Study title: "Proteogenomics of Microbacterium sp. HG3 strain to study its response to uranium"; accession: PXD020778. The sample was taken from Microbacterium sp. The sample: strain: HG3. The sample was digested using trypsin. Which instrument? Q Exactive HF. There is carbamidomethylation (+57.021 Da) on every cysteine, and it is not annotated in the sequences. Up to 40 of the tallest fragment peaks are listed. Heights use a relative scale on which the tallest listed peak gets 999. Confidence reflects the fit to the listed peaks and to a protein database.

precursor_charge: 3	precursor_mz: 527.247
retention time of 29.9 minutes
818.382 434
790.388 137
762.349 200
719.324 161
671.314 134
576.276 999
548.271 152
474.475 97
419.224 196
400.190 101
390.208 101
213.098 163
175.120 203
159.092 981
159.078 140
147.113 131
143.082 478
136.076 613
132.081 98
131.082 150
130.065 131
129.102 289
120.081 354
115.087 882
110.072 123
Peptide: AAADREGFWGEQSR
Confidence: highly likely, 90%
Modified residues: none; Elemental formula: C67H98N22O23; Share of listed intensity explained: 68%; Bond coverage: 6 of 13; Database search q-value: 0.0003; Observed mass: 1578.719 Da; Order not shown by the fragments: A3-G7, G10-E11, Q12-S13
Peak annotations: y5 = 576.276; W immonium = 159.092; a2 = 115.087; b2 = 143.082; b8 = 818.382; F immonium = 120.081; y1 = 175.120; y6 = 762.349; y12(2+) = 719.324; a8 = 790.388; b7 = 671.314; y3 = 390.208